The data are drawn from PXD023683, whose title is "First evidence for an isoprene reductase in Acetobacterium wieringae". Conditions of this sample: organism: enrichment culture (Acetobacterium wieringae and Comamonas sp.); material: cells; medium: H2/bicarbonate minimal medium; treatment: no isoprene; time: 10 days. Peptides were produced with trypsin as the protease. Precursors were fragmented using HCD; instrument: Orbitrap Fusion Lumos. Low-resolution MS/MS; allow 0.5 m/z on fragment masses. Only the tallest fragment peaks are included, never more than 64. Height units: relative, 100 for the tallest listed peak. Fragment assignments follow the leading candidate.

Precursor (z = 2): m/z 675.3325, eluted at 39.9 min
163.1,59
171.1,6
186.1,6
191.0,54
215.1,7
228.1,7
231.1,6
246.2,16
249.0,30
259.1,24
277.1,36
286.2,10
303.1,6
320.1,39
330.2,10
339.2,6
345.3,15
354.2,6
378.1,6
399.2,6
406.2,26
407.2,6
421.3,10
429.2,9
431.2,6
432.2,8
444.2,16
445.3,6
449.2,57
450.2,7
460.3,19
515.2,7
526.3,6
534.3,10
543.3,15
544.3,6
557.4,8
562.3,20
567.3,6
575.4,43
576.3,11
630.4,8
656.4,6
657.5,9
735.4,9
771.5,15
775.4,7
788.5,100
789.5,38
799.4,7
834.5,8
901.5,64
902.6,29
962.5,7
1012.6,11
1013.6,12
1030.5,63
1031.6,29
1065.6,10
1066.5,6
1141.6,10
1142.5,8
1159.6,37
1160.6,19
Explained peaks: 246.2 is y2 +VK; 345.3 is y3 +V; 460.3 is y4 +D; 575.4 is y5 +D; 788.5 is y7 +NV; 901.5 is y8 +L; 1030.5 is y9 +E; 1159.6 is y10 +E; 191.0 is b1 +(carb)-F; 320.1 is b2 +E; 449.2 is b3 +E; 562.3 is b4 +L; 775.4 is b6 +NV; 557.4 is y5-18; 656.4 is y6-18; 657.5 is y6-17; 771.5 is y7-17; 1012.6 is y9-18; 1013.6 is y9-17; 1141.6 is y10-18; 303.1 is b2-17; 431.2 is b3-18; 163.1 is a1; 421.3 is a3; 534.3 is a4; 450.2 is b3 M+1; 576.3 is y5 M+1; 789.5 is y7 M+1; 902.6 is y8 M+1; 1031.6 is y9 M+1; 1160.6 is y10 M+1
Best candidate: (carb)-FEELNVDDVVK
Conf.: high, 85%
Runners-up: another sequence or form, very low, 15%
PTMs: carbamylation on the N-terminus | Molecular formula: C59H92N14O22 | Theoretical neutral mass: 1348.6511 Da | Precursor mass error: -0.5 ppm | Explained intensity: 71% | Precursor neutral mass: 1348.650 Da | Order not shown by the fragments: N5-V6, V10-K11